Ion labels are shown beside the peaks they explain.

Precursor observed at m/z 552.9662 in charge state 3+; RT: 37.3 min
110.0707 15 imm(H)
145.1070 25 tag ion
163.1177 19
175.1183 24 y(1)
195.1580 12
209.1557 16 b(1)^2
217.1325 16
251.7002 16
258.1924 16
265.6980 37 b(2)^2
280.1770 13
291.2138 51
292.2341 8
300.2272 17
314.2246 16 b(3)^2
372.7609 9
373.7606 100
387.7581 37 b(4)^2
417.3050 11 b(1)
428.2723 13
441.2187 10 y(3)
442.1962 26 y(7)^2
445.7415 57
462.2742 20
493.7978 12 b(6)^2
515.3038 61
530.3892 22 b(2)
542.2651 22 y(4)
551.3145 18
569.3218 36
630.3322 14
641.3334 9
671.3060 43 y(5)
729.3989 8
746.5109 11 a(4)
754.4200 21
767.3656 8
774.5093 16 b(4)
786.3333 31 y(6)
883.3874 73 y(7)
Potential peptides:
* [iTRAQ4plex]-K[iTRAQ4plex]LPFPDETHER (prob. 99%)
Chemical formula: C69[13C]6H117N19[15N]2O21; Precursor mass error: -6.5 ppm; Bond coverage: 9 of 10; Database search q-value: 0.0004; Source protein: GPI-anchor transamidase component GPAA1 (GPAA1, O43292); Protein's organism: Homo sapiens; Measured neutral mass: 1655.877 Da; Residues whose order the peaks leave open: H9-E10

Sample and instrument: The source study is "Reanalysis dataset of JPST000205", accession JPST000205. The sample was prepared from Homo sapiens. Digestion protease: trypsin. These spectra were measured on LTQ Orbitrap Velos.